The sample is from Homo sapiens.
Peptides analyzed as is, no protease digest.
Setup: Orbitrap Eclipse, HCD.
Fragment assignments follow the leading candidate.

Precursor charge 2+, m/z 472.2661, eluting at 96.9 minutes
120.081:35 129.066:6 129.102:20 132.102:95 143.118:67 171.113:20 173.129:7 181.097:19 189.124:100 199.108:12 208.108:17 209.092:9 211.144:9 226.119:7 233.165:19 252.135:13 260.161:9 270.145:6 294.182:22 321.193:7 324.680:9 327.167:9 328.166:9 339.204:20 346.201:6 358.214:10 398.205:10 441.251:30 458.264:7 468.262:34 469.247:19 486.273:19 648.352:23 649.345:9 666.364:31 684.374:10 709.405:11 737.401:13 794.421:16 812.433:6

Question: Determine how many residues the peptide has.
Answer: It has 9 residues.

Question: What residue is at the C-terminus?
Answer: The residue is leucine or isoleucine (L/I).

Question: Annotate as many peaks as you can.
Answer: 132.102 = y1 | 189.124 = y2 | 260.161 = y3 | 458.264 = y5 | 226.119 = b2 | 339.204 = b3 | 486.273 = b4 | 684.374 = b6 | 812.433 = b8 | 171.113 = y2-H2O | 208.108 = b2-H2O | 209.092 = b2-NH3 | 321.193 = b3-H2O | 468.262 = b4-H2O | 469.247 = b4-NH3 | 666.364 = b6-H2O | 737.401 = b7-H2O | 794.421 = b8-H2O | 129.066 = internal AG | 181.097 = internal PT-H2O | 199.108 = internal PT | 211.144 = internal PL | 252.135 = internal PTA-H2O | 270.145 = internal PTA | 327.167 = internal PTAG | 358.214 = internal PLF | 120.081 = imm(F)

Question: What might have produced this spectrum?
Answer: QPLFPTAGL
ID confidence: 0.99

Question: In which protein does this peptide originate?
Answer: Signal-transducing adaptor protein 2 (STAP2, Q9UGK3), residues 376 to 384.

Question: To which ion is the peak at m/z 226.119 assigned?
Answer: The peak at m/z 226.119 comes from b2, that is, the first 2 residues (QP), charge 1+.

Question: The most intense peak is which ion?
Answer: The peak at m/z 189.124 is assigned to y2, which represents the last 2 residues (GL), charge 1+.

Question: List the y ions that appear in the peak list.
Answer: y1, y2, y3 and y5.